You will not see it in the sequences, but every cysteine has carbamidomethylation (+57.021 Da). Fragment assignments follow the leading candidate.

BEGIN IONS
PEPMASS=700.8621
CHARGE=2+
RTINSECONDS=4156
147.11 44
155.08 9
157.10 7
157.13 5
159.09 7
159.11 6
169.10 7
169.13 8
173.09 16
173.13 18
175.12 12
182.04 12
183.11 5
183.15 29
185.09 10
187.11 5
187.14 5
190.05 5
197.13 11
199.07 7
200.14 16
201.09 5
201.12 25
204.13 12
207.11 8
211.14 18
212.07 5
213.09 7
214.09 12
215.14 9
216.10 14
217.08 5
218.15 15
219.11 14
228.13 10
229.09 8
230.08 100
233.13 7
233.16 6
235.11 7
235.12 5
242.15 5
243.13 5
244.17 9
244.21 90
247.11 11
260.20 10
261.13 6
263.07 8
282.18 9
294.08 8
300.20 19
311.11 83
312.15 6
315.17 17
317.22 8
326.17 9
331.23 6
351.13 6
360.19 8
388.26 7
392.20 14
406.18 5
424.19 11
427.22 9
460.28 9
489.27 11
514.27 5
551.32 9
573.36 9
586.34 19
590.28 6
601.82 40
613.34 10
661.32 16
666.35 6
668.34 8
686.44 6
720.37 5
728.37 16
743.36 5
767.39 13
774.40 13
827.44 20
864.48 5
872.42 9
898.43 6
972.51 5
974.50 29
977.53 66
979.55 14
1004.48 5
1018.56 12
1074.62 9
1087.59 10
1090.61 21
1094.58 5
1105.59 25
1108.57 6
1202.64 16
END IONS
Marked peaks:
147.11 → y1
187.11 → y2-NH3
204.13 → y2
242.15 → internal ALG
247.11 → b2-CH4SO
311.11 → b2
317.22 → y3
360.19 → b3-CH4SO
388.26 → y4
406.18 → b3-H2O
424.19 → b3
427.22 → internal PITD
489.27 → y9 2+
551.32 → y5
590.28 → internal PITDY
661.32 → internal PITDYA
666.35 → y6
767.39 → y7
977.53 → y9
1090.61 → y10
Putative IDs:
1. YM[+15.9949]LPITDYALGK	very high, 99%
Mods: oxidation on M2; Calculated monoisotopic mass: 1399.7057 Da; Organism: Entamoeba histolytica; Stretches of unproven order: Y1-M2, P4-I5

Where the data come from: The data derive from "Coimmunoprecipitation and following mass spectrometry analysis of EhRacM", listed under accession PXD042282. The sample material stems from Entamoeba histolytica HM-1:IMSS. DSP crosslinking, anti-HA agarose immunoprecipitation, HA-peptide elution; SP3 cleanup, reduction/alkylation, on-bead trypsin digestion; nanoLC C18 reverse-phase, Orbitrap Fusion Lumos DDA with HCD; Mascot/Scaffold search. Conditions of this sample: strain: HM-1:IMSS; material: trophozoites; genotype: HA-EhRacM overexpression; treatment: DSP crosslinking; medium: BIS medium; extract: anti-HA co-immunoprecipitation eluate. enzyme=trypsin. The mass spectrometer used for acquisition was Orbitrap Fusion Lumos.